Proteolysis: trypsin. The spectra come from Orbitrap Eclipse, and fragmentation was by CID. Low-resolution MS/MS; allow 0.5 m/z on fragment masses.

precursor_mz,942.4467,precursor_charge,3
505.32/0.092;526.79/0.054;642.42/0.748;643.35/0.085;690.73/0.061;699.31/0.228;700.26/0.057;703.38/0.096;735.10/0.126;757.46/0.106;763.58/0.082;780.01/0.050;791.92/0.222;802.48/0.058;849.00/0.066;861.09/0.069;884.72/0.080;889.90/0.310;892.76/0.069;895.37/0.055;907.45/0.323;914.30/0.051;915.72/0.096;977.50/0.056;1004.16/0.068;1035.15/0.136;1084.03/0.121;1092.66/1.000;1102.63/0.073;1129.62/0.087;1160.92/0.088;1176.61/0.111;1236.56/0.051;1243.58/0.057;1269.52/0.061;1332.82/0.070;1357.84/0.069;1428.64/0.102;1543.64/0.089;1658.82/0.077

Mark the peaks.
[(642.42, "y5"), (757.46, "y6"), (1129.62, "y10"), (1243.58, "y11"), (1357.84, "y13"), (1428.64, "y14"), (1543.64, "y15"), (1658.82, "y16"), (1160.92, "y22²⁺"), (505.32, "b2"), (703.38, "b4"), (802.48, "b5"), (915.72, "b6"), (526.79, "b7²⁺"), (699.31, "b10²⁺"), (735.10, "b11²⁺"), (791.92, "b13²⁺"), (849.00, "b14²⁺"), (884.72, "b15²⁺"), (977.50, "b17²⁺"), (1035.15, "b18²⁺"), (1092.66, "b19²⁺"), (1176.61, "b21²⁺"), (763.58, "b12²⁺ or y15-H2O²⁺"), (643.35, "y5 M+1")]

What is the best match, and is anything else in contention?
[+304.2071]-AETPVLHDDDAGGNADADDPAIWR
Estimated confidence: very strong, 99%

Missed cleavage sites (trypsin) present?
The peptide contains none.

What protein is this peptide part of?
Hydrolase (DEJ48_07265, A0A5P2BW16), residues 44 to 67 (shared; other genes: 2).

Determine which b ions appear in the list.
b2, b4, b5, b6, b7, b10, b11, b13, b14, b15, b17, b18, b19 and b21.